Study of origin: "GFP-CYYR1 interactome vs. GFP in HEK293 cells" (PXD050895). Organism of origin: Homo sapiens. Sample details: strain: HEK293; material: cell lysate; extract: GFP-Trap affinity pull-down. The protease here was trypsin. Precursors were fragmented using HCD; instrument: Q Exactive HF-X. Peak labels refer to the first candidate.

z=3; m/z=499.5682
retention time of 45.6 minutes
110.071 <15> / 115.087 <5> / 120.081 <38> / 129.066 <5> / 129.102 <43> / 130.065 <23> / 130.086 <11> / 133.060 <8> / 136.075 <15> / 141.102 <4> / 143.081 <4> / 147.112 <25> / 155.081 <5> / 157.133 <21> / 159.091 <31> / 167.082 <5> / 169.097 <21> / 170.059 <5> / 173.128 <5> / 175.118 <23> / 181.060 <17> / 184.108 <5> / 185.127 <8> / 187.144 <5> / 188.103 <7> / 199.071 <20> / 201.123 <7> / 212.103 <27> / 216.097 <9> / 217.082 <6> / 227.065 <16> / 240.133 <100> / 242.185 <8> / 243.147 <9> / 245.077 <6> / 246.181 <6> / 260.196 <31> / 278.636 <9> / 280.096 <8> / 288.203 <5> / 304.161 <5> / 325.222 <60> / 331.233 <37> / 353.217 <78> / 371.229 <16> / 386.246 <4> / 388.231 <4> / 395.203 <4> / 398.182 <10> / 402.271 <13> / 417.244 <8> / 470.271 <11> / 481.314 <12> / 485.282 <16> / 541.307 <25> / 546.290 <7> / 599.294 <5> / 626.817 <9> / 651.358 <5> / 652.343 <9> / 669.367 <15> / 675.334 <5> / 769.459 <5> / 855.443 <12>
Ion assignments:
110.071 Imm-H
129.102 y1-H2O
130.086 y1-NH3
147.112 y1
159.091 Imm-W
217.082 a2
227.065 b2-H2O
245.077 b2
246.181 y2
395.203 int(ASHV)
398.182 int(PNW)
470.271 y4
541.307 y5
626.817 y10++
651.358 y6-H2O
652.343 y6-NH3
669.367 y6
855.443 y7
Matches:
1) EDPNWWQASHVK	99%
Formula: C68H93N19O20
Share of listed intensity explained: 26%
Order not shown by the fragments: E1-D2, P3-W5, S9-H10